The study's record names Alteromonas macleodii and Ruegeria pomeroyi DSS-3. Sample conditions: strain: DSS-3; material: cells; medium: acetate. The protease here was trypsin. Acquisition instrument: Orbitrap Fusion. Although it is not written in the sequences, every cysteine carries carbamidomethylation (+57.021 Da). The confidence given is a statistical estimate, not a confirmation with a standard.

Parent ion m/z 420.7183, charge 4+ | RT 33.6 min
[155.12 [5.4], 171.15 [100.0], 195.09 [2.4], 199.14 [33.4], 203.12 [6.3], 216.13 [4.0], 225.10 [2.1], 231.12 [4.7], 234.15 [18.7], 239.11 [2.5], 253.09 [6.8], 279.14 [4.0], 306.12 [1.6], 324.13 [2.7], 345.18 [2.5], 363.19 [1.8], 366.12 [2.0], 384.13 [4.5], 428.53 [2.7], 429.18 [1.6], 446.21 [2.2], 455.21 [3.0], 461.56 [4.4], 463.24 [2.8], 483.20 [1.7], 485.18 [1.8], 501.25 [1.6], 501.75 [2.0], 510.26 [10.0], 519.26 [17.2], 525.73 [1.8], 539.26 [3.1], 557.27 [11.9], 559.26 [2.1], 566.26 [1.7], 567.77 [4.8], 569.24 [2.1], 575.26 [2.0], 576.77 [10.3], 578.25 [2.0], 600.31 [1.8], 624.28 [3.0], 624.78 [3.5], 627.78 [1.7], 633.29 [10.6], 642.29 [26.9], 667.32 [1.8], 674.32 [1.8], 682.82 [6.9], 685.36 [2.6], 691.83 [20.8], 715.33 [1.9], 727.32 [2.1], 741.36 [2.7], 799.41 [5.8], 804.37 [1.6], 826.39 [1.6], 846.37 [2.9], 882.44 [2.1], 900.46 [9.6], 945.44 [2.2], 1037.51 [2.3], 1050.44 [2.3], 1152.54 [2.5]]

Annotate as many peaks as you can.
171.15 a2, 195.09 internal HG, 199.14 b2, 216.13 y2-H2O, 225.10 internal DH-CO, 234.15 y2, 239.11 internal HT, 253.09 internal DH, 279.14 y5++, 306.12 internal HGE-H2O, 324.13 internal HGE, 345.18 y3-H2O, 363.19 y3, 384.13 internal MDH, 428.53 y11+++, 461.56 y12+++, 483.20 internal VMDH, 485.18 internal MDHT, 510.26 y9-H2O++, 519.26 y9++, 539.26 y5-H2O, 557.27 y5, 567.77 y10-H2O++, 576.77 y10++, 633.29 y11-H2O++, 642.29 y11++, 682.82 y12-H2O++, 685.36 y6, 691.83 y12++, 741.36 y13++, 799.41 y7, 882.44 y8-H2O, 900.46 y8, 1037.51 y9, 1152.54 y10

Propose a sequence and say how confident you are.
VVVVMDHTNKHGESK
Chance of being right: 0.99
Other possibilities: nothing close